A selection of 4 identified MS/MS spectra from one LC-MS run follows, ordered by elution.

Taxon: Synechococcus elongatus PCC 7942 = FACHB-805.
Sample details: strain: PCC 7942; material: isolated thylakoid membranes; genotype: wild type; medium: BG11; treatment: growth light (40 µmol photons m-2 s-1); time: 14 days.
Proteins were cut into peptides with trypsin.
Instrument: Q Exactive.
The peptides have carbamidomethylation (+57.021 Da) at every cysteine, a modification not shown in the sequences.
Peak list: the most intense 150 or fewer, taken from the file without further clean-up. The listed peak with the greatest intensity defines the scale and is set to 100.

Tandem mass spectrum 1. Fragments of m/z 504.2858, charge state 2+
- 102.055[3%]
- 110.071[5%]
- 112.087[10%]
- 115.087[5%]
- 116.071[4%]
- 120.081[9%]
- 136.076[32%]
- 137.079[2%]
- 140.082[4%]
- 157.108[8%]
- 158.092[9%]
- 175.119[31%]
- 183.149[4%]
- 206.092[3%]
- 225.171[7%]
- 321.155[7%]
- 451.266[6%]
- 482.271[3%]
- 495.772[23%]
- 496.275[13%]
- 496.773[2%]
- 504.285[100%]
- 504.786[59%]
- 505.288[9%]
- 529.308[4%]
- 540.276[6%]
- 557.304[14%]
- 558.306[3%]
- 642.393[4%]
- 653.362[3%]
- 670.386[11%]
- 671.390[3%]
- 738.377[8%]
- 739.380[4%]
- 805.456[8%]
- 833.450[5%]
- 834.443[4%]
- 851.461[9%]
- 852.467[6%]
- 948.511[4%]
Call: RLGTELYR
Match probability: 0.99
Not ruled out: n/a
Elemental formula: C44H74N14O13
Mass error: +1.1 ppm
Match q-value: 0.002
Taxon: Synechococcus sp.
Annotation:
* 102.06 = imm(E)
* 112.09 = imm(R-NH3)
* 136.08 = imm(Y)
* 137.08 = imm(Y) isotope
* 157.11 = y1-H2O
* 158.09 = y1-NH3
* 175.12 = y1
* 321.16 = y2-NH3
* 451.27 = y3
* 495.77 = prec-NH3^2+
* 496.28 = prec-NH3^2+ isotope
* 496.77 = prec-NH3^2+ 2nd isotope
* 504.29 = prec^2+
* 504.79 = prec^2+ isotope
* 505.29 = prec^2+ 2nd isotope
* 529.31 = a5
* 540.28 = b5-NH3
* 557.30 = b5
* 558.31 = b5 isotope
* 642.39 = a6
* 653.36 = b6-NH3
* 670.39 = b6
* 671.39 = b6 isotope
* 738.38 = y6
* 739.38 = y6 isotope
* 805.46 = a7
* 833.45 = b7
* 851.46 = y7
* 852.47 = y7 isotope

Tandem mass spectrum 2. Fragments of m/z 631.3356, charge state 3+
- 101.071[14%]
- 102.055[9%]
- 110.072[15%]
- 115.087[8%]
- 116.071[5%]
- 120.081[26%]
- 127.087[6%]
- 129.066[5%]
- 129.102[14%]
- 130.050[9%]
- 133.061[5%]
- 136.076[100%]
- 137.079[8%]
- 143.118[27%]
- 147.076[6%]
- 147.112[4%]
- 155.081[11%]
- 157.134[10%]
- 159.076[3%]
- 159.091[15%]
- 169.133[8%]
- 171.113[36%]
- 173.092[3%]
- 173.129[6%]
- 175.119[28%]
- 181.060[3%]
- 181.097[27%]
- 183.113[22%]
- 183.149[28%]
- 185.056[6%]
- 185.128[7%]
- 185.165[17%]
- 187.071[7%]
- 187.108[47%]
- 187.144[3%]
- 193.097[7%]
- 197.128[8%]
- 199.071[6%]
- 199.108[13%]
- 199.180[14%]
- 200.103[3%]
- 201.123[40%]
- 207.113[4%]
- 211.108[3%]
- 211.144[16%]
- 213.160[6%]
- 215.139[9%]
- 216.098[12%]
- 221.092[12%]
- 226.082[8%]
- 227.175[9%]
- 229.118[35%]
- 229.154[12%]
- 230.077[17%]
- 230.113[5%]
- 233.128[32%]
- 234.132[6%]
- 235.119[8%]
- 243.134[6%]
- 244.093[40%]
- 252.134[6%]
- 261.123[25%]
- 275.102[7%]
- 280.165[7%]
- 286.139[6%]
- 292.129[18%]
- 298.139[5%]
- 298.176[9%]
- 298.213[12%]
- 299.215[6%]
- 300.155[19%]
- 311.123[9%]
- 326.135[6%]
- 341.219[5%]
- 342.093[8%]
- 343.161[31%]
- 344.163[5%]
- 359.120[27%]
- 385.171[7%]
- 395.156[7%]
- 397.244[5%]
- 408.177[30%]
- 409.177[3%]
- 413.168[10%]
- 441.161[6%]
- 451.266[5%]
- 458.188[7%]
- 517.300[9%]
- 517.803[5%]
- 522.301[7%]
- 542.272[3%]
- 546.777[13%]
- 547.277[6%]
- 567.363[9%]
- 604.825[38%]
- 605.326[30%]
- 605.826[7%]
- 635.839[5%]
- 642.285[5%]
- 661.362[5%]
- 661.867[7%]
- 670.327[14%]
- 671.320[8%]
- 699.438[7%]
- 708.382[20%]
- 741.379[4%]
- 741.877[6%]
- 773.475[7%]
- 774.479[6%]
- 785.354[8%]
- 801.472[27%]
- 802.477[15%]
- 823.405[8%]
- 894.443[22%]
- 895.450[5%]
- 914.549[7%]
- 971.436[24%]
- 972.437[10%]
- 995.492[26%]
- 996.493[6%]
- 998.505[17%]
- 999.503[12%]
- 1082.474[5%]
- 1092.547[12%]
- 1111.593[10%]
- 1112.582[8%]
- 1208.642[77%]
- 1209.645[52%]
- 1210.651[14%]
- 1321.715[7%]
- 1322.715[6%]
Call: LDNEVIPISLRPHPYE
Match probability: 0.99
Not ruled out: n/a
Elemental formula: C86H134N22O26
Mass error: +0.5 ppm
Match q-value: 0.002
Annotation:
* 102.06 = imm(E)
* 110.07 = imm(H)
* 130.05 = y1-H2O
* 136.08 = imm(Y)
* 137.08 = imm(Y) isotope
* 201.12 = a2
* 211.11 = b2-H2O
* 229.12 = b2
* 280.17 = internal PIS-H2O
* 298.18 = internal PIS
* 311.12 = y2
* 326.14 = b3-NH3
* 343.16 = b3
* 344.16 = b3 isotope
* 359.12 = internal DNE
* 408.18 = y3
* 409.18 = y3 isotope
* 458.19 = internal DNEV
* 567.36 = internal PISLR
* 604.83 = y10^2+
* 605.33 = y10^2+ isotope
* 605.83 = y10^2+ 2nd isotope
* 642.29 = y5
* 661.36 = y11^2+
* 661.87 = y11^2+ isotope
* 894.44 = y7-NH3
* 895.45 = y7-NH3 isotope
* 998.51 = y8
* 999.50 = y8 isotope
* 1111.59 = y9
* 1208.64 = y10
* 1209.65 = y10 isotope
* 1210.65 = y10 2nd isotope
* 1321.72 = y11
* 1322.72 = y11 isotope

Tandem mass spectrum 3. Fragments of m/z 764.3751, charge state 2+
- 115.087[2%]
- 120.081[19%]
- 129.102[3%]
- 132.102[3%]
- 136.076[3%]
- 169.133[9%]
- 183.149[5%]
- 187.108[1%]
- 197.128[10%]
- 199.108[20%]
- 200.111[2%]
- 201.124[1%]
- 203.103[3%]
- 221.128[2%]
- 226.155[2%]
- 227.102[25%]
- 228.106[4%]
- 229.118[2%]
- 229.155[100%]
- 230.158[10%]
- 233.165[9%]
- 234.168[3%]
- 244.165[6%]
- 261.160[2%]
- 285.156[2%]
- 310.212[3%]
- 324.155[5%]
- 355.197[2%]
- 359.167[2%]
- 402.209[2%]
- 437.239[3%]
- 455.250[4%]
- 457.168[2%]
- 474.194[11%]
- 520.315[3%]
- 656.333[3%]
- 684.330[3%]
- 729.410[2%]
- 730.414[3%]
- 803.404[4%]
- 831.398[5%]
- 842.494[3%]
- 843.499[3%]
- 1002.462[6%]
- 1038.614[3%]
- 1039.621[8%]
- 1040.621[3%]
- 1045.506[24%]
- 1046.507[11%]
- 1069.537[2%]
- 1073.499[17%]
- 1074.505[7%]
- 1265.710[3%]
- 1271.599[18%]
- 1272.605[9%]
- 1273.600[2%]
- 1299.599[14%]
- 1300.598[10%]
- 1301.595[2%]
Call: SDRDPLFGGGAPEPL
Match probability: 0.99
Not ruled out: n/a
Elemental formula: C67H102N18O23
Mass error: -0.6 ppm
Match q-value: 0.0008
Taxon: Synechococcus elongatus
Annotation:
* 120.08 = imm(F)
* 132.10 = y1
* 199.11 = internal PE-CO
* 200.11 = internal PE-CO isotope
* 227.10 = internal PE
* 228.11 = internal PE isotope
* 229.16 = y2
* 230.16 = y2 isotope
* 233.17 = internal LF-CO
* 234.17 = internal LF-CO isotope
* 261.16 = internal LF
* 324.16 = internal PEP
* 359.17 = b3
* 437.24 = y4-H2O
* 455.25 = y4
* 457.17 = b4-NH3
* 474.19 = b4
* 656.33 = a6
* 684.33 = b6
* 803.40 = a7
* 831.40 = b7
* 1002.46 = b10
* 1045.51 = a11
* 1046.51 = a11 isotope
* 1073.50 = b11
* 1074.51 = b11 isotope
* 1271.60 = a13
* 1272.61 = a13 isotope
* 1273.60 = a13 2nd isotope
* 1299.60 = b13
* 1300.60 = b13 isotope
* 1301.60 = b13 2nd isotope

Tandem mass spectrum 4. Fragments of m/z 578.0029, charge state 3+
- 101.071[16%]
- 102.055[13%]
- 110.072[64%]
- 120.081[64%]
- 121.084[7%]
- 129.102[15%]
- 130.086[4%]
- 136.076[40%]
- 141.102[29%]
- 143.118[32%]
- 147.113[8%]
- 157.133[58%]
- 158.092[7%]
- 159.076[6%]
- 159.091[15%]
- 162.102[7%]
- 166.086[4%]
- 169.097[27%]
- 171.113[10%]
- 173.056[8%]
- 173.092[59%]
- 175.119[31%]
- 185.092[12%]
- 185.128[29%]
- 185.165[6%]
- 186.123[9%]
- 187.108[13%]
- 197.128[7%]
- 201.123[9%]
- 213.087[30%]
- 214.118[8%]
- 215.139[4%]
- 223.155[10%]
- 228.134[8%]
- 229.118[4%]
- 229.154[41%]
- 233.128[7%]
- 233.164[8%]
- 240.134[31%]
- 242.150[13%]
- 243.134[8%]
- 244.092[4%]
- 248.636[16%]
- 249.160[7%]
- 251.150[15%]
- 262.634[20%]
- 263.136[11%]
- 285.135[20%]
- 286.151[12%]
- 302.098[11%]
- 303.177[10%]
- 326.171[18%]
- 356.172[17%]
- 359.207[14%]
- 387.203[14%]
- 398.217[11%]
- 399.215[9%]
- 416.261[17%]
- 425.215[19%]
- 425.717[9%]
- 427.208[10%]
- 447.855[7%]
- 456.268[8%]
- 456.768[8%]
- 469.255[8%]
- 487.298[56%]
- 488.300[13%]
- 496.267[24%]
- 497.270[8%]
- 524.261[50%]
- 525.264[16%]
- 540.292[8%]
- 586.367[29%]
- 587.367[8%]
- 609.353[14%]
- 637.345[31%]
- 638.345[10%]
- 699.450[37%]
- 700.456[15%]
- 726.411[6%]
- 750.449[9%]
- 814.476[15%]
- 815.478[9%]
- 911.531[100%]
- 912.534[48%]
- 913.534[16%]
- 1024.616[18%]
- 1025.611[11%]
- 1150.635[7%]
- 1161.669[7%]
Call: LAPAAFHLPDLVAIQR
Match probability: 0.99
Not ruled out: n/a
Elemental formula: C81H130N22O20
Mass error: +2.1 ppm
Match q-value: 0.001
Annotation:
* 101.07 = imm(Q)
* 110.07 = imm(H)
* 120.08 = imm(F)
* 121.08 = imm(F) isotope
* 157.13 = a2
* 158.09 = y1-NH3
* 175.12 = y1
* 185.13 = b2
* 240.13 = internal APA
* 286.15 = y2-NH3
* 303.18 = y2
* 326.17 = internal LPD
* 356.17 = internal AFH
* 387.20 = internal PAAF
* 398.22 = internal FHL
* 416.26 = y3
* 427.21 = internal AAFH
* 456.27 = y8^2+
* 456.77 = y8^2+ isotope
* 469.26 = internal AFHL
* 487.30 = y4
* 488.30 = y4 isotope
* 524.26 = internal PAAFH
* 525.26 = internal PAAFH isotope
* 586.37 = y5
* 587.37 = y5 isotope
* 637.35 = internal PAAFHL
* 638.35 = internal PAAFHL isotope
* 699.45 = y6
* 700.46 = y6 isotope
* 814.48 = y7
* 815.48 = y7 isotope
* 911.53 = y8
* 912.53 = y8 isotope
* 913.53 = y8 2nd isotope
* 1024.62 = y9
* 1025.61 = y9 isotope
* 1161.67 = y10